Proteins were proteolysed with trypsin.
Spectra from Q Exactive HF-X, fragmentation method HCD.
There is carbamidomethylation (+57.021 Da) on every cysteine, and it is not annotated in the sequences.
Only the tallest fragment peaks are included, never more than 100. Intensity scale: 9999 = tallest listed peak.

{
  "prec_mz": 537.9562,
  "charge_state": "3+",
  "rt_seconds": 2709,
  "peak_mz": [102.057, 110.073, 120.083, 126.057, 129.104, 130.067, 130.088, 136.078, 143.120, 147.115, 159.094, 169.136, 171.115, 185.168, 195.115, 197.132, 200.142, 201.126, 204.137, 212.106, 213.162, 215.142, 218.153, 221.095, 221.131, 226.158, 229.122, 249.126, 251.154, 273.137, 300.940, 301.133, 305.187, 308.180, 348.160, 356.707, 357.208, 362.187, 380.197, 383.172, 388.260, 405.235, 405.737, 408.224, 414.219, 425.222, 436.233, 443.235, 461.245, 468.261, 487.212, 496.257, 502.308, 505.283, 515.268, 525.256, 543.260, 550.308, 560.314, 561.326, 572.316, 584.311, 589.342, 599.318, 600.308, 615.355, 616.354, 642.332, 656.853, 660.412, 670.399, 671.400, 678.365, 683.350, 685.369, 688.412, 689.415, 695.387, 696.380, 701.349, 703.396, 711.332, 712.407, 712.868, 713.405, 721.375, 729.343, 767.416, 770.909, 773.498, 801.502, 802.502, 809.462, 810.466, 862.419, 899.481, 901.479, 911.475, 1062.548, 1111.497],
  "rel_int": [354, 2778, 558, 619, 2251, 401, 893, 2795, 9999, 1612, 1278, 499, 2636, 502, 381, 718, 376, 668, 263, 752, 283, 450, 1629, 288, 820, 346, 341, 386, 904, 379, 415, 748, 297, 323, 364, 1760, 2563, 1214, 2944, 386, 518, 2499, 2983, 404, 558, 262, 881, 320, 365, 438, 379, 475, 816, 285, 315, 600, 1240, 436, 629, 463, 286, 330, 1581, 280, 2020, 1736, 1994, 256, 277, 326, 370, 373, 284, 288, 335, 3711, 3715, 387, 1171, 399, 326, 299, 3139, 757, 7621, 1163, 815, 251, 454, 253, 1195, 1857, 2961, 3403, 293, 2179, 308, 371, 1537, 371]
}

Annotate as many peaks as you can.
143.12 (a(2)), 713.41 (y(7)), 380.20 (internal ELH), 136.08 (immonium Y), 110.07 (immonium H), 171.12 (b(2)), 357.21 (y(7)²⁺), 129.10 (y(1)-H2O), 899.48 (y(8)), 600.31 (y(10)²⁺), 616.35 (y(6)), 218.15 (y(2)), 147.12 (y(1)), 1062.55 (y(9)), 159.09 (immonium W), 543.26 (internal ELHY), 362.19 (internal ELH-H2O), 696.38 (y(7)-NH3), 721.38 (y(12)²⁺), 130.09 (y(1)-NH3), 502.31 (y(5)), 712.87 (y(12)-NH3²⁺), 201.13 (y(2)-NH3), 414.22 (internal LHY), 388.26 (y(4)), 496.26 (internal PNNGI), 770.91 (y(13)²⁺), 550.31 (b(5)), 383.17 (internal PNNG), 487.21 (internal HYW), 200.14 (y(2)-H2O), 102.06 (immonium E), 599.32 (y(6)-NH3), 656.85 (y(11)²⁺)

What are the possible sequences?
#1 AVELHYWPNNGIAK (prob. 99%)
Likely also present: KPYSIVIPPPNVTGK, 3+, precursor 537.32. Ions: 204.14 (y(2)), 226.16 (b(2)), 305.19 (y(3)), 589.34 (b(5)), 615.36 (y(6)), 688.41 (b(6)), 712.41 (y(7)), 801.50 (b(7)), 809.46 (y(8))